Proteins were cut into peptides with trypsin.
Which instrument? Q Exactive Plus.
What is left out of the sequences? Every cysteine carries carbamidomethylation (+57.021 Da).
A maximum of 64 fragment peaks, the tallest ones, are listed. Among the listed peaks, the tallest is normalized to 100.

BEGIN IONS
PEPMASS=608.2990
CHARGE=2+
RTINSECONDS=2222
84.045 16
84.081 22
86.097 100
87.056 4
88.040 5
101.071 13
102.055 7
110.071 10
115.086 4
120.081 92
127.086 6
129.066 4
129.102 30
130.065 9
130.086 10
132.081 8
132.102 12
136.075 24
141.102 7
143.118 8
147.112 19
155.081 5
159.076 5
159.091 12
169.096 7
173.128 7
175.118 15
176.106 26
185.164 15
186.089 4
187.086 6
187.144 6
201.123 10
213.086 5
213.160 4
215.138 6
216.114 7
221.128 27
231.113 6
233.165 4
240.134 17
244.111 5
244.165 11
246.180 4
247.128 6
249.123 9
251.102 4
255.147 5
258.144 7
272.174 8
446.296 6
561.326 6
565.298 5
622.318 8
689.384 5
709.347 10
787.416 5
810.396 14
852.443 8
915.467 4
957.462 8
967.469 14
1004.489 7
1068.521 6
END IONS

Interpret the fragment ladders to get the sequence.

From precursor m/z 608.2990 and charge 2+, the neutral mass comes to 1214.583 Da.

In the y series, reading runs from the C-terminus and begins at water plus a proton (19.018):
y1 147.112: +128.094 = K
y2 246.180: +99.068 = V
y4 446.296: +200.116 = a gap that fits L/I + S, or T + V (order open)
y5 561.326: +115.030 = D
y6 689.384: +128.058 = Q
y7 852.443: +163.059 = Y
y8 967.469: +115.026 = D
y9 1068.521: +101.052 = T
Spacing between the final y ion and MH+: 147.07 = F

From these steps alone: FTDYQD<gap 200.116>VK.

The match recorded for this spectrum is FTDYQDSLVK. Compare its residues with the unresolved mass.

- SL: calculated 200.116, observed 200.116
Total: 1214.582 Da calculated, 1214.583 Da from the precursor.

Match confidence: 99%
Fragment annotation: immonium L/I = 86.10; immonium F = 120.08; y(1)-H2O = 129.10; a(2) = 221.13; immonium Y = 136.08; immonium K-NH3 = 84.08; y(1) = 147.11; immonium Q-NH3 = 84.05; LV-CO internal = 185.16; y(8) = 967.47; immonium Q = 101.07; SL internal = 201.12; y(1)-NH3 = 130.09; b(2) = 249.12; y(7) = 852.44; SL-CO internal = 173.13; y(4) = 446.30; y(9) = 1068.52; b(2)-H2O = 231.11; y(5) = 561.33; immonium D = 88.04; y(6) = 689.38; y(2) = 246.18; LV internal = 213.16